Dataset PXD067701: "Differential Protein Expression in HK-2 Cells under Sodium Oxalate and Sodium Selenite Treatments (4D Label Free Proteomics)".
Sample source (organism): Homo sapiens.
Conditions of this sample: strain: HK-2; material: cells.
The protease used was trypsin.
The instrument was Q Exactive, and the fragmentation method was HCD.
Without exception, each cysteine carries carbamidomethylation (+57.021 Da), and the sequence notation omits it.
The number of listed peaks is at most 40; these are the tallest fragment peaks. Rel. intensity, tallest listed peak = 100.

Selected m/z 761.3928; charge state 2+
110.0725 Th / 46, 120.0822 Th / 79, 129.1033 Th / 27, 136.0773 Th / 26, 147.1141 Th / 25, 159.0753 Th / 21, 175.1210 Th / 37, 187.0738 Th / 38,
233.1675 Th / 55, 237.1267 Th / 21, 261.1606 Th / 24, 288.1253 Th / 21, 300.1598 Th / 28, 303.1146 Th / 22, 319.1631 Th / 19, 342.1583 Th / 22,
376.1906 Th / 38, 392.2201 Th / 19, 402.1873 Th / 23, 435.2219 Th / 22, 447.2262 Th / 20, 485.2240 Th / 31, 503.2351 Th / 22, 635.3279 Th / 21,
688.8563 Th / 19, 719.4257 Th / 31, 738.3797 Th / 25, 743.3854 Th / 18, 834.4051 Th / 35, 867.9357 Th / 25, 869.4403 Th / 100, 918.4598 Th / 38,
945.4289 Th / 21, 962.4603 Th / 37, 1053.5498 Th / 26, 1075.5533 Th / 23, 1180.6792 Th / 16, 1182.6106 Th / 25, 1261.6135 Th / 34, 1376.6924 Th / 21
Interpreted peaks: 120.08: F immonium, 233.17: a2, 376.19: b3, 962.46: y9, 834.41: y8, 1261.61: y12, 300.16: int LDA, 129.10: y1-H2O, 147.11: y1, 261.16: b2, 1075.55: y10, 945.43: y9-NH3, 447.23: b4, 392.22: y4
Putative IDs:
1) FLDALQNQAEASSK (confidence 99%)
Molecular formula: C65H104N18O24 | Error: +15.7 ppm | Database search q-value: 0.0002 | Organism: Homo sapiens | Specificity: one end was not made by the enzyme | Residues the ladder does not order: F1-L2, N7-E10, A11-S13